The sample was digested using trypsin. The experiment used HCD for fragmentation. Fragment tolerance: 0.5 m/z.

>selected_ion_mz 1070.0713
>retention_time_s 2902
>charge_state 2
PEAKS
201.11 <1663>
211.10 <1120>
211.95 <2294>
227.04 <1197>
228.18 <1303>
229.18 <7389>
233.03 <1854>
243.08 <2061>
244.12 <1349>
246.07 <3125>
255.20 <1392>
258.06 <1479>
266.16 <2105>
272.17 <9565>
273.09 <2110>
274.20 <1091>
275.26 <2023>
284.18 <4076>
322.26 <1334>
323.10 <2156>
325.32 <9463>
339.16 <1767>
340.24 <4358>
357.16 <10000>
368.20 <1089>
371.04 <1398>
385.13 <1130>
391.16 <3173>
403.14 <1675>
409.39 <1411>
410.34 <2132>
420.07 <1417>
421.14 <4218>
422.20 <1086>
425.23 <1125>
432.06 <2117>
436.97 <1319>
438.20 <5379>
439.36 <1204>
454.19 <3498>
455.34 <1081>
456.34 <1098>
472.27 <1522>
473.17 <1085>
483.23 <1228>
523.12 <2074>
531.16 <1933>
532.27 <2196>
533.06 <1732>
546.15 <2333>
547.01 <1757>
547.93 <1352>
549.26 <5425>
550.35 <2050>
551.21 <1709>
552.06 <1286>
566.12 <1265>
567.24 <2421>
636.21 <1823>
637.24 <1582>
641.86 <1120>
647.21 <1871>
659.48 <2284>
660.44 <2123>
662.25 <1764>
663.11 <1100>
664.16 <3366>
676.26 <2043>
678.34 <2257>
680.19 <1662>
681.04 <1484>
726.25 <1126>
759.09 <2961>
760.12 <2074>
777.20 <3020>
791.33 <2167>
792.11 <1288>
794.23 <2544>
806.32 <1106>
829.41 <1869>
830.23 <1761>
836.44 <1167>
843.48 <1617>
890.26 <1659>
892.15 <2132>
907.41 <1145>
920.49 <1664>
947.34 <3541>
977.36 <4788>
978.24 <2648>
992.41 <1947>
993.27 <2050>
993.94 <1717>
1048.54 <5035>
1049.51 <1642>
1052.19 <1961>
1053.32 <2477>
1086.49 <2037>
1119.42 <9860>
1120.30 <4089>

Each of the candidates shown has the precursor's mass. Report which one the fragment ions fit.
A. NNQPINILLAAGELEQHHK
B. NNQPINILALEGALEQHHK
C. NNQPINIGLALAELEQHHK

Best fit: A

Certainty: firm, 99%
Assignments: 284.18 y(2) +HK, 421.14 y(3) +H, 549.26 y(4) +Q, 678.34 y(5) +E, 791.33 y(6) +L, 920.49 y(7) +E, 977.36 y(8) +G, 1048.54 y(9) +A, 1119.42 y(10) +A, 892.15 y(16)^2, 229.18 b(2) +NN, 357.16 b(3) +Q, 454.19 b(4) +P, 567.24 b(5) +I, 794.23 b(7) +NI, 907.41 b(8) +L, 266.16 y(2)-18, 532.27 y(4)-17, 211.10 b(2)-18, 211.95 b(2)-17, 339.16 b(3)-18, 340.24 b(3)-17, 201.11 a(2), 422.20 y(3) isotope, 455.34 b(4) isotope, 978.24 y(8) isotope, 1049.51 y(9) isotope, 1120.30 y(10) isotope